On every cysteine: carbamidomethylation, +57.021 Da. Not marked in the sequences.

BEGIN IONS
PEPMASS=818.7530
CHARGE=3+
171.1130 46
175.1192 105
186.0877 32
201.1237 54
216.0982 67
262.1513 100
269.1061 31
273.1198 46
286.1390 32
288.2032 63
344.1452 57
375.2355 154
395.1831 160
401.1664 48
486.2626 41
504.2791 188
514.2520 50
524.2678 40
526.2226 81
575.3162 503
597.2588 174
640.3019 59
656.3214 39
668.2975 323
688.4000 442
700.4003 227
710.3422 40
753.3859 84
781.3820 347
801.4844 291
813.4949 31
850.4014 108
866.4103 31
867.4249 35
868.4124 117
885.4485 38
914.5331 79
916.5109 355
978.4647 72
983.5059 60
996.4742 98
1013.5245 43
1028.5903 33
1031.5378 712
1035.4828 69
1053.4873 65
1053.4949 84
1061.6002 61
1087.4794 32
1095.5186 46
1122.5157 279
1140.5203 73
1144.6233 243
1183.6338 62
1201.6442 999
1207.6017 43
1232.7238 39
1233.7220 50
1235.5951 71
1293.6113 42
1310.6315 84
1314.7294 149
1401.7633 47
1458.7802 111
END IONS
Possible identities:
#1 AWHMAALSQGSLGLDDLLAELSR [99%]
Modifications: none; Calculated monoisotopic mass: 2453.2373 Da; Cleavages seen: 20 of 22; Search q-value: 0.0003; Source protein: DUF885 domain-containing protein (SRIMR7_37235, A0ABY3ZEA7); Residues whose order the peaks leave open: A1-H3
Marked peaks: 1201.6442: y11+, 1031.5378: y9+, 575.3162: y5+, 688.4000: y6+, 916.5109: y8+, 781.3820: b7+, 668.2975: b6+, 801.4844: y7+, 1122.5157: b11-H2O+, 1144.6233: y10+, 504.2791: y4+, 597.2588: b5+, 395.1831: b3+, 375.2355: y3+, 1314.7294: y12+, 868.4124: b8+, 1458.7802: y14+, 850.4014: b8-H2O+, 175.1192: y1+, 262.1513: y2+, 996.4742: b9+, 1053.4949: b10+, 1310.6315: b13+, 753.3859: a7+, 526.2226: b4+, 1140.5203: b11+, 978.4647: b9-H2O+, 1235.5951: b12-H2O+, 1035.4828: b10-H2O+, 216.0982: int(SQ), 1183.6338: y11-H2O+, 640.3019: a6+, 344.1452: int(LDD), 201.1237: int(LS), 401.1664: int(GLDD), 1401.7633: y13+, 171.1130: int(LG), 273.1198: int(SQG), 1013.5245: y9-H2O+, 1293.6113: b13-NH3+, 486.2626: y4-H2O+, 286.1390: int(GLD), 186.0877: int(QG), 269.1061: int(HM)

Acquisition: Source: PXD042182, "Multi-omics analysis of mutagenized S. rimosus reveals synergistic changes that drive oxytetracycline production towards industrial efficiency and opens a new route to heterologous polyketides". Sample species: Streptomyces rimosus subsp. rimosus. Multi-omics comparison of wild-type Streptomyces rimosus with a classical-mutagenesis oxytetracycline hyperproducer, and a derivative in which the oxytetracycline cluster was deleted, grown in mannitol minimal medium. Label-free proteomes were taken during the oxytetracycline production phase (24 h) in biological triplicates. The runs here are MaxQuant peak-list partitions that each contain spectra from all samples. Conditions of this sample: material: cells. The proteins had been digested by trypsin. Run on Q Exactive HF. Fragment m/z values are singly charged equivalents where a charge could be assigned, and as recorded otherwise.